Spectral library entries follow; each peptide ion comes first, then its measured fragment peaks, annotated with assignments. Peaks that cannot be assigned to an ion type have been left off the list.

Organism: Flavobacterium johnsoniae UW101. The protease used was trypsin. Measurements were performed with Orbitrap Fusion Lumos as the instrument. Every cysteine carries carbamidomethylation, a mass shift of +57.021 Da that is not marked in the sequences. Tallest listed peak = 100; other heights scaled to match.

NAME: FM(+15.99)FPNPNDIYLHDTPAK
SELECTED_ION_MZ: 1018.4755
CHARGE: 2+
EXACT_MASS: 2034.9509
|mz|Int.|annotation|
|---:|---:|---:|
|184.107|14|internal-PN-CO|
|212.102|46|internal-PN|
|217.132|6|internal-FP-CO|
|218.149|9|y2|
|231.112|14|b2-CH4SO|
|245.128|10|internal-FP|
|253.092|10|internal-HD|
|267.115|9|a2|
|295.110|100|b2|
|315.201|48|y3|
|327.129|27|internal-PND|
|354.139|17|internal-HDT|
|359.170|20|internal-FPN|
|378.180|19|b3-CH4SO|
|414.211|6|internal-YLH|
|416.249|29|y4|
|440.212|15|internal-PNDI|
|442.177|18|b3|
|467.221|8|internal-LHDT|
|529.240|12|internal-YLHD|
|531.273|11|y5|
|538.225|10|internal-PNPND|
|603.274|11|internal-PNDIY|
|650.323|10|y6-H2O|
|651.311|9|y6-NH3|
|668.334|44|y6|
|683.340|7|y12-H2O 2+|
|692.344|9|y12 2+|
|692.848|14|y12 2+ 13C|
|716.359|10|internal-PNDIYL|
|781.416|24|y7|
|944.479|29|y8|
|1057.562|21|y9|
|1172.585|11|y10|
|1269.605|6|y11-NH3|
|1286.630|11|y11|
|1365.675|8|y12-H2O|
|1366.663|10|y12-NH3|
|1383.682|60|y12|
|1480.712|7|y13-NH3|
|1497.723|7|y13|
|1498.721|8|y13 13C|
|1594.776|28|y14|
END
Match confidence: confident